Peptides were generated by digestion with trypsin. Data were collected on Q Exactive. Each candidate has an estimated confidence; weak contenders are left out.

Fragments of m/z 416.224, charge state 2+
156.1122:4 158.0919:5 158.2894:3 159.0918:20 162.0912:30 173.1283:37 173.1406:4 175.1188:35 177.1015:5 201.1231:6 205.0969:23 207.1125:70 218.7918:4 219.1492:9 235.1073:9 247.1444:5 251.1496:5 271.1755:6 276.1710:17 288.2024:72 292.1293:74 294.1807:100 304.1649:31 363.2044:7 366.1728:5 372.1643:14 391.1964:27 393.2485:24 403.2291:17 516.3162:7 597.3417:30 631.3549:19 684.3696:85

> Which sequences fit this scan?
1) FSGFVFK	99%

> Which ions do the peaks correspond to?
294.1807: y2; 684.3696: y6; 292.1293: b3; 207.1125: a2; 304.1649: GFV internal; 597.3417: y5; 391.1964: SGFV internal; 393.2485: y3; 205.0969: GF internal; 276.1710: y2-H2O; 219.1492: FV-CO internal; 235.1073: b2; 177.1015: GF-CO internal; 247.1444: FV internal

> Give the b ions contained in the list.
b2 and b3.

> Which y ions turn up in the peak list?
y2, y3, y5 and y6.

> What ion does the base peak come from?
You are looking at y2 at m/z 294.1807, which corresponds to the last 2 residues (FK), charge 1+.